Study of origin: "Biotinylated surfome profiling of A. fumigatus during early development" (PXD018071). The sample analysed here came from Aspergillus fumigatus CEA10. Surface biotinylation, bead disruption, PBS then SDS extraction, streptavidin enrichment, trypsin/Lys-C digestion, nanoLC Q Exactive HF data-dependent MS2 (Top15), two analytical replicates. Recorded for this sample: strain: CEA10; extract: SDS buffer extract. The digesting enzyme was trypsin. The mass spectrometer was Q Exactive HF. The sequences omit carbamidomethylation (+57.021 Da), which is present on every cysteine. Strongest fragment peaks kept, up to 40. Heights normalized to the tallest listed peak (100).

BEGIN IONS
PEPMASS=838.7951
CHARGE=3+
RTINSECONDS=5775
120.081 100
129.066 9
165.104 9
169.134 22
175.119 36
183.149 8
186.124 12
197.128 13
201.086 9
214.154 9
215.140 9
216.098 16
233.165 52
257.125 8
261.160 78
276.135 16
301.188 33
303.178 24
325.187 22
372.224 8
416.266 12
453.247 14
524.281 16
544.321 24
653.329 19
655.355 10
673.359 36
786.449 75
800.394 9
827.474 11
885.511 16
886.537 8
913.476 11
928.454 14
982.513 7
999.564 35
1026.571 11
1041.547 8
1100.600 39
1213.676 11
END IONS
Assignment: FLLPVQQAEFQITNVLEQLQR, probability 0.99
Formula: C115H184N30O33
Theoretical neutral mass: 2513.3642 Da
Mass error: -0.3 ppm
Bond coverage: 12 of 20
Protein match: Protein transport protein sec23 (sec23, Q4WK80)
Neutral mass: 2513.363 Da
Order not shown by the fragments: F1-L2, L3-E9, F10-Q11
Fragment ions: immonium F = 120.081 | PV-CO internal = 169.134 | y(1) = 175.119 | PV internal = 197.128 | AE internal = 201.086 | IT internal = 215.140 | TN internal = 216.098 | a(2) = 233.165 | QQ internal = 257.125 | b(2) = 261.160 | FQ internal = 276.135 | y(2) = 303.178 | PVQ internal = 325.187 | y(3) = 416.266 | PVQQ internal = 453.247 | PVQQA internal = 524.281 | y(4) = 544.321 | PVQQAE internal = 653.329 | y(5)-H2O = 655.355 | y(5) = 673.359 | y(6) = 786.449 | y(7) = 885.511 | y(8)-NH3 = 982.513 | y(8) = 999.564 | b(9) = 1026.571 | y(9) = 1100.600 | y(10) = 1213.676